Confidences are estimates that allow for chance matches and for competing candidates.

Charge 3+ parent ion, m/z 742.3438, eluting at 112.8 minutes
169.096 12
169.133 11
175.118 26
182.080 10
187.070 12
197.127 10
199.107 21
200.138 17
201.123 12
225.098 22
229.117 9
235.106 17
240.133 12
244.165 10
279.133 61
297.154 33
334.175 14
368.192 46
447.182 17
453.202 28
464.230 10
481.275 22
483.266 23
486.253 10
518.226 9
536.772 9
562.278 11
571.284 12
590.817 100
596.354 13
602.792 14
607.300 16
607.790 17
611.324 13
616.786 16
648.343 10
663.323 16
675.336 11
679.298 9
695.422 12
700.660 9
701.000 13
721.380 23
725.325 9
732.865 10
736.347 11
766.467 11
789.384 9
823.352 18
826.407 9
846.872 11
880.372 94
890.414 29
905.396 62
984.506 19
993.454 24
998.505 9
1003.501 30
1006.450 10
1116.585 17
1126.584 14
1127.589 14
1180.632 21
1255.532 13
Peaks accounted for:
- 175.118: y1 +R
- 562.278: y4 +QC(cam)V
- 663.323: y5 +T
- 823.352: y6 +C(cam)
- 880.372: y7 +G
- 993.454: y8 +I
- 225.098: b2 +SH
- 486.253: b8^2
- 536.772: b9^2 +T
- 616.786: b10^2 +C(cam)
- 736.347: precursor-18^3
Match: SHAVK(cam)IYDTC(cam)IGC(cam)TQC(cam)VR
Reliability: toss-up
Competing matches: SHAVKIYD(cam)TC(cam)IGC(cam)TQC(cam)VR (long shot)

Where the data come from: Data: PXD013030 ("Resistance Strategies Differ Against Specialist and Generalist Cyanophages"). Sample details: organism: Synechococcus; treatment: cyanophage infection. Cleavage enzyme: trypsin. Instrument: Q Exactive, HCD.